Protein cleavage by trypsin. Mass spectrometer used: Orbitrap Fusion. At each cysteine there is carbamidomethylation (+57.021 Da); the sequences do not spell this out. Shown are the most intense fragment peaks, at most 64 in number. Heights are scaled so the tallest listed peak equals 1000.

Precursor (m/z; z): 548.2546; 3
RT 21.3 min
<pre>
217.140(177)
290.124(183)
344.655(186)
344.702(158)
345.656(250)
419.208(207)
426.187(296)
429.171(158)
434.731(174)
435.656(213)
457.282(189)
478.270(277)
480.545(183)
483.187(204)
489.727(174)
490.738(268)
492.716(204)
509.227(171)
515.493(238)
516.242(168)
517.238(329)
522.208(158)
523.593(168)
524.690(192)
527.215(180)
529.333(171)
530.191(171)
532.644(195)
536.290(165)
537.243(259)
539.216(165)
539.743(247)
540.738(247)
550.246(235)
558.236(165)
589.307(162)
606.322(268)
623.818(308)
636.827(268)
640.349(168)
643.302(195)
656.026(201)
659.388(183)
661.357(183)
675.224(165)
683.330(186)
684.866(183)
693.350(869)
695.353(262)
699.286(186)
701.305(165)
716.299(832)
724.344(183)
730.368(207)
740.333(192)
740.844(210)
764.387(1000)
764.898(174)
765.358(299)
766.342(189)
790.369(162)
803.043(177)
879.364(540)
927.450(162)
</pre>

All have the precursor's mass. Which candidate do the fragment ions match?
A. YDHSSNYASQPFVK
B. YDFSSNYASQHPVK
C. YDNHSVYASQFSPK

C
b and y ions matched to peaks: 2 for A, 2 for B and 9 for C.

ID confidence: very high, 99%
Assignments: 478.270 y4, 606.322 y5 +Q, 693.350 y6 +S, 764.387 y7 +A, 927.450 y8 +Y, 740.333 y13++, 530.191 b4, 716.299 b6 +SV, 879.364 b7 +Y, 589.307 y5-NH3, 699.286 b6-NH3